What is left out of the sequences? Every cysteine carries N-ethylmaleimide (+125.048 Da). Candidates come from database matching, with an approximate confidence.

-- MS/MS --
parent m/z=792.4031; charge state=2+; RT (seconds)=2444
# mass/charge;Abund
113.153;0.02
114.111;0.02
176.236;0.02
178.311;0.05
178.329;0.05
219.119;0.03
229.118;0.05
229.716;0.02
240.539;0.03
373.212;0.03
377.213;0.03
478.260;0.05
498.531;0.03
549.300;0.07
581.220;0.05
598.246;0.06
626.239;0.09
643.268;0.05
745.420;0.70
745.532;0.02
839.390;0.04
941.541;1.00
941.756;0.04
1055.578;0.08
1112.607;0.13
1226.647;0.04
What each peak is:
- 377.213: y3
- 478.260: y4
- 549.300: y5
- 745.420: y7
- 373.212: y7++
- 941.541: y9
- 1055.578: y10
- 1112.607: y11
- 1226.647: y12
- 229.118: b2
- 643.268: b6
- 839.390: b8
- 626.239: b6-NH3
Call: LDENGNPVPVATTTR
How sure: confident
Mods: none
Formula: C66H110N20O25
Share of listed intensity explained: 85%
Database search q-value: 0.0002
Source protein: Ubinuclein middle domain-containing protein (FGENESH: predicted gene_1.498, A0A0K3C7K4)
Location: 399-413
Precursor neutral mass: 1582.792 Da
Order not shown by the fragments: L1-D2, P7-V8, P9-V10, T13-R15

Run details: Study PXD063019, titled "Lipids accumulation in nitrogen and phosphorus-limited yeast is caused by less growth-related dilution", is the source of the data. The study covers Yarrowia lipolytica and Rhodotorula toruloides. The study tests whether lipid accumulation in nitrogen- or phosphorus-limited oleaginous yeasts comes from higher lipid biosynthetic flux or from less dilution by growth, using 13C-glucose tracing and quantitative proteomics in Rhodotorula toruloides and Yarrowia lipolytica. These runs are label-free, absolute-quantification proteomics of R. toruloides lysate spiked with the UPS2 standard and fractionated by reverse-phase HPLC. Sample details: strain: IFO0880; material: cells; method: label-free data-dependent acquisition, Orbitrap Fusion Lumos. The digesting enzyme was trypsin. The data were collected using HCD fragmentation.